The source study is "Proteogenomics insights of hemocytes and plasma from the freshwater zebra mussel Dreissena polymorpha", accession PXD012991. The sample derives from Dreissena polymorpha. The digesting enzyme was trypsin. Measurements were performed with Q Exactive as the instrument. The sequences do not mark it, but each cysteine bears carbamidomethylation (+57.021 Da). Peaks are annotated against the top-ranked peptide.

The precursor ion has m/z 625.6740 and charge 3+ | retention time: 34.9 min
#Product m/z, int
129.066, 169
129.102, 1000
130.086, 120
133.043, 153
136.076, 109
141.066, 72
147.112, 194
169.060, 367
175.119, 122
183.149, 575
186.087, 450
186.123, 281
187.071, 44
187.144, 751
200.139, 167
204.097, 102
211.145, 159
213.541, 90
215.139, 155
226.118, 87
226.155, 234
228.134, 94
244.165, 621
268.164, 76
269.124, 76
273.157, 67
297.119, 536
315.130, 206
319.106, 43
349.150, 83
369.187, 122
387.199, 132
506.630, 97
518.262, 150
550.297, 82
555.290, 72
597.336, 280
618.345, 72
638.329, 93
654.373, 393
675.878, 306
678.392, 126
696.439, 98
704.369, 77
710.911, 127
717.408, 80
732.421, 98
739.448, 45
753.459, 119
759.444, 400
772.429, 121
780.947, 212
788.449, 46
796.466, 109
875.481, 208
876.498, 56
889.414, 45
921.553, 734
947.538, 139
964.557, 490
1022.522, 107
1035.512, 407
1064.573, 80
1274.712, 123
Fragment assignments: {"y1 +K": 147.112, "y2 +P": 244.165, "y7": 696.439, "y8 +G": 753.459, "y10 +PA": 921.553, "y15 2+": 675.878, "y16 2+ +L": 732.421, "y17 2+ +P": 780.947, "b2 +EG": 187.071, "b3 +Q": 315.130, "y1-H2O": 129.102, "y1-NH3": 130.086, "y2-H2O": 226.155, "y17-NH3 2+": 772.429, "b2-H2O": 169.060, "b3-H2O": 297.119, "internal PAG": 226.118, "internal LGG": 228.134, "internal PLG": 268.164, "internal GPGG": 269.124}
Possible peptides:
1. EGQPLGGSGK[Carbamyl]PAGPGGLKPK | 15%
2. EGQPLGGSGKPAGPGGLK[Carbamyl]PK | 10%
3. something unlisted | 75%
Positional isomers that this scan does not fully resolve.
Observed mass: 1874.000 Da